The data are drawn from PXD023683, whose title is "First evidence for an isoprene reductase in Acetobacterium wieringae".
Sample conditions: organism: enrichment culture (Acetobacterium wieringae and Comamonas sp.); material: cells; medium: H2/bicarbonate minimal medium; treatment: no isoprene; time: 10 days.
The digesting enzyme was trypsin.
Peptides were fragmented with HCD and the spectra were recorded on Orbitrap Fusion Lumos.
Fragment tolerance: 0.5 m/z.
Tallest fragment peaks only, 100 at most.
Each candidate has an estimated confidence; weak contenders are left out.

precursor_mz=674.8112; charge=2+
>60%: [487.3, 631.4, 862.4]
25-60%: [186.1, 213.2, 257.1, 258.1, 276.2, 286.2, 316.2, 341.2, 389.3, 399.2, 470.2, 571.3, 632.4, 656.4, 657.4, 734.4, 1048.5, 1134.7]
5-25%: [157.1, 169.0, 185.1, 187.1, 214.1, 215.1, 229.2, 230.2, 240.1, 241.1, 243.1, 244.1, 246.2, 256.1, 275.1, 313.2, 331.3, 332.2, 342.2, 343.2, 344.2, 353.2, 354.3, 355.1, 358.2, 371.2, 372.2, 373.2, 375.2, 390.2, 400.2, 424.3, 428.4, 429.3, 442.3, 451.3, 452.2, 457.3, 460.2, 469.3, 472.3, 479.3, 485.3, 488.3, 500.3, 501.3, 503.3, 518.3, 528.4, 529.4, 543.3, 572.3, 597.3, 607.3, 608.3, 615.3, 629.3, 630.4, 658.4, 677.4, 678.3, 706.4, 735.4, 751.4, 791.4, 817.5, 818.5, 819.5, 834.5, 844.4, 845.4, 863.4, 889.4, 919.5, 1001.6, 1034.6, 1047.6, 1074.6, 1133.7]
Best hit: APSPAFYQPDQQ (prob. 0.99)
PTMs: none | Elemental formula: C61H85N15O20 | Mass error: -1.2 ppm | Explained intensity: 22% | Cleavages seen: 8 of 11 | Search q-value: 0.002 | Observed mass: 1347.608 Da | Residues the ladder does not order: A1-P2, P9-D10
Ions assigned:
169.0	b2
256.1	b3
257.1	y2-H2O
275.1	y2
353.2	b4
424.3	b5
487.3	y4
488.3	y4 iso1
571.3	b6
572.3	b6 iso1
615.3	y5
734.4	b7
735.4	b7 iso1
844.4	b8-H2O
862.4	b8
863.4	b8 iso1
1074.6	b10